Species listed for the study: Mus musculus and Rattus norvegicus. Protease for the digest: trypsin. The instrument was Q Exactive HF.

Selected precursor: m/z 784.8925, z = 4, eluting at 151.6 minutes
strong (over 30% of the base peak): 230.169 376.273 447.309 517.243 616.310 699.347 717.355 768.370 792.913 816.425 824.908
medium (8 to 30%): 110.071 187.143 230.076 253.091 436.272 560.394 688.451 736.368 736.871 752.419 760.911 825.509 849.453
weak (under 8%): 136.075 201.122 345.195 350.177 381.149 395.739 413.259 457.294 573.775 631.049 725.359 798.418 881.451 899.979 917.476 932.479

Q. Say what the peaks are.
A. immonium H = 110.071; int. VT = 201.122; int. ND = 230.076; whole tag = 230.169; int. DH = 253.091; b1 = 345.195; y1 = 376.273; int. DHQ = 381.149; y5^2 = 413.259; y2 = 447.309; b3 = 517.243; y3 = 560.394; b4 = 616.310; y4 = 688.451; b5-H2O = 699.347; b5 = 717.355; y11-CH4SO^2 = 736.368; y11-CH4SO^2 isotope = 736.871; y11^2 = 768.370; y12-CH4SO^2 = 792.913; b6-H2O = 798.418; b6 = 816.425; y12^2 = 824.908; y5 = 825.509; y13-CH4SO^2 = 849.453; y13^2 = 881.451; b7 = 917.476

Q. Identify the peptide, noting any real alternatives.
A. [TMT6plex]-DGDVTVTNDGATILSM[Oxidation]M[Oxidation]DVDHQIAK[TMT6plex]
Reliability: 99%

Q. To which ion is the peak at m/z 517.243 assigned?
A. The ion observed at m/z 517.243 is b3. It represents the first 3 residues (DGD), charge 1+.

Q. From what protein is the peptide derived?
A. T-complex protein 1 subunit epsilon (Cct5, Q68FQ0, Rattus norvegicus), residues 65 to 89.

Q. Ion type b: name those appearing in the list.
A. b1, b3, b4, b5, b6 and b7.

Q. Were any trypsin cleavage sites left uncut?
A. The peptide contains none.